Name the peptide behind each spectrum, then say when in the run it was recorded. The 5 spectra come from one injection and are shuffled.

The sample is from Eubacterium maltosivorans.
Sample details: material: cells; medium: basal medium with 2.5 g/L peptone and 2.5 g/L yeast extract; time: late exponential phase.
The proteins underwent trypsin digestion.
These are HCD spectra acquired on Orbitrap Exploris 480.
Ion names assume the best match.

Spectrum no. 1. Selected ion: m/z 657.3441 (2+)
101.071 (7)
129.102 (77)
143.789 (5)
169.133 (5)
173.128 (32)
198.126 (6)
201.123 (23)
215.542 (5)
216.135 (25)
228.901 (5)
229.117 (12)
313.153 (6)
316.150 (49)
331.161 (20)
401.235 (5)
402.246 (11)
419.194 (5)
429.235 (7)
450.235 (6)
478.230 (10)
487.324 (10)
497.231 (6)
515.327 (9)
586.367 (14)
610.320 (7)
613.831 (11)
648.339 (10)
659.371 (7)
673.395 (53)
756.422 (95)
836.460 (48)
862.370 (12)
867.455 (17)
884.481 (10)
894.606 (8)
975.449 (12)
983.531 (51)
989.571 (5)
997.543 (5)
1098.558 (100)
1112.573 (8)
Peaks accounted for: 198.126 = b2-H2O, 216.135 = b2, 313.153 = b3-H2O, 331.161 = b3, 402.246 = y3, 450.235 = a4, 478.230 = b4, 515.327 = y4, 586.367 = y5, 613.831 = y10(2+), 648.339 = precursor-H2O(2+), 673.395 = y6, 836.460 = y7, 983.531 = y8, 1098.558 = y9
Candidates, best first: {"SKDFYSAILNR": "very strong, 99%"}
Retention time: 24.9 min

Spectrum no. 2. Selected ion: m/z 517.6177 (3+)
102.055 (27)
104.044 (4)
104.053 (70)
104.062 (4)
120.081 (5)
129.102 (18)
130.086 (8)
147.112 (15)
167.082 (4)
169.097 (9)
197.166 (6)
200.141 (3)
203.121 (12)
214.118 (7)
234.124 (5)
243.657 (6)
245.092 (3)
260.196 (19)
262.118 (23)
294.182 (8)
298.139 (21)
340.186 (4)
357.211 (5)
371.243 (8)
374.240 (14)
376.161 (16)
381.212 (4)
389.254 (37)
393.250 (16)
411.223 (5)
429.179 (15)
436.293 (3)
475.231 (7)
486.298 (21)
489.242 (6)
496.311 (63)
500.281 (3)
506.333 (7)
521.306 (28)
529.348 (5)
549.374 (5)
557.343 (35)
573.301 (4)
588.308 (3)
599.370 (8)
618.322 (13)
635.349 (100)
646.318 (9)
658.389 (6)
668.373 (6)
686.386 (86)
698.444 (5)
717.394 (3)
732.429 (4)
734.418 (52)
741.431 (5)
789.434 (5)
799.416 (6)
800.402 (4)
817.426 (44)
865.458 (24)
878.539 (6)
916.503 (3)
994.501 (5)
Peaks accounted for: 102.055 = imm E, 104.053 = imm M, 120.081 = imm F, 129.102 = y1-H2O, 130.086 = y1-NH3, 147.112 = y1, 169.097 = int PA, 214.118 = int VN, 234.124 = int NF-CO, 243.657 = b4(2+), 260.196 = y2, 262.118 = int NF, 298.139 = int PAE, 357.211 = y3-NH3, 371.243 = b3-H2O, 374.240 = y3, 376.161 = int NFN, 389.254 = b3, 411.223 = int LPAE, 429.179 = int PAEM, 475.231 = int VNFN, 489.242 = y8-NH3(2+), 521.306 = y4, 529.348 = a5, 557.343 = b5, 618.322 = y5-NH3, 635.349 = y5, 658.389 = a6, 668.373 = b6-H2O, 686.386 = b6, 717.394 = y6-NH3, 734.418 = y6, 789.434 = a7, 799.416 = b7-H2O, 800.402 = b7-NH3, 817.426 = b7, 865.458 = y7, 994.501 = y8
Candidates, best first: {"KFLPAEMVNFNIK": "very strong, 99%"}
Retention time: 32.5 min

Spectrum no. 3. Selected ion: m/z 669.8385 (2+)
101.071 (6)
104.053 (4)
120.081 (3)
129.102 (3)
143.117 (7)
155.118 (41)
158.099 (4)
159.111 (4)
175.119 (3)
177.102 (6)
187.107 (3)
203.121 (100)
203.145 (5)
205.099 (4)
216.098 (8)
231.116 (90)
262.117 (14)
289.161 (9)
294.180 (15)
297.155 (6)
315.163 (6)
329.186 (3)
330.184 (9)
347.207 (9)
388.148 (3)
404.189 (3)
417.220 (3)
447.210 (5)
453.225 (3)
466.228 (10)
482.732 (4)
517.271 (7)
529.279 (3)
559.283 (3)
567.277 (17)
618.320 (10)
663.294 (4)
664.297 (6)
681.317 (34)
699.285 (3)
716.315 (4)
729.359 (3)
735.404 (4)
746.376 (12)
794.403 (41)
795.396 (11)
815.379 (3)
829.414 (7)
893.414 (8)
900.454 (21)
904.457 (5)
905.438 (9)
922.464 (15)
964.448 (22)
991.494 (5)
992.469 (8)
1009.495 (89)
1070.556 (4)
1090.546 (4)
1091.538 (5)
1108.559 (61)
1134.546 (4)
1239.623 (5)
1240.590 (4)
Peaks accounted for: 101.071 = imm Q, 104.053 = imm M, 120.081 = imm F, 129.102 = y1-H2O, 159.111 = int VS-CO, 187.107 = int VS, 203.121 = a2, 216.098 = int SQ, 231.116 = b2, 294.180 = y2, 297.155 = int VSQ-H2O, 315.163 = int VSQ, 330.184 = b3, 388.148 = int NTGD, 417.220 = b4, 453.225 = y8-NH3(2+), 466.228 = y4, 567.277 = y5, 664.297 = y6-NH3, 681.317 = y6, 794.403 = y7, 904.457 = y8-H2O, 905.438 = y8-NH3, 922.464 = y8, 991.494 = y9-H2O, 992.469 = y9-NH3, 1009.495 = y9, 1090.546 = y10-H2O, 1091.538 = y10-NH3, 1108.559 = y10
Candidates, best first: {"VMVSQINTGDFK": "very strong, 99%"}
Probable second peptide in the scan: GFGIAM(ox)QTLDGGR [z=2] - 175.119 = y1, 205.099 = b2, 262.117 = b3, 289.161 = y3, 404.189 = y4, 517.271 = y5, 618.320 = y6, 746.376 = y7, 893.414 = y8, 964.448 = y9
Retention time: 22.2 min

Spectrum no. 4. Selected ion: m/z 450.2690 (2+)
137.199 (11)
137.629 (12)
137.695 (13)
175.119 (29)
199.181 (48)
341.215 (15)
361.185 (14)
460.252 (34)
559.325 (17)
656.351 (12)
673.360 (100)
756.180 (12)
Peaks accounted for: 175.119 = y1, 199.181 = a2, 341.215 = b3, 361.185 = y3, 460.252 = y4, 559.325 = y5, 673.360 = y6
Candidates, best first: {"LINVVADR": "very strong, 99%"}
Retention time: 15.5 min

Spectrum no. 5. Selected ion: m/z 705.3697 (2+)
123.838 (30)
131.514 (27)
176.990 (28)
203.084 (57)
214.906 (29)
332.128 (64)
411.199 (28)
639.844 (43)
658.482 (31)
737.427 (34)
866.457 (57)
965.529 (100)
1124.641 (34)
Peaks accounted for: 203.084 = b2, 332.128 = b3, 639.844 = y11(2+), 737.427 = y6, 866.457 = y7, 965.529 = y8
Candidates, best first: {"MAEIVEKEGYLK": "very strong, 99%"}
Retention time: 17.6 min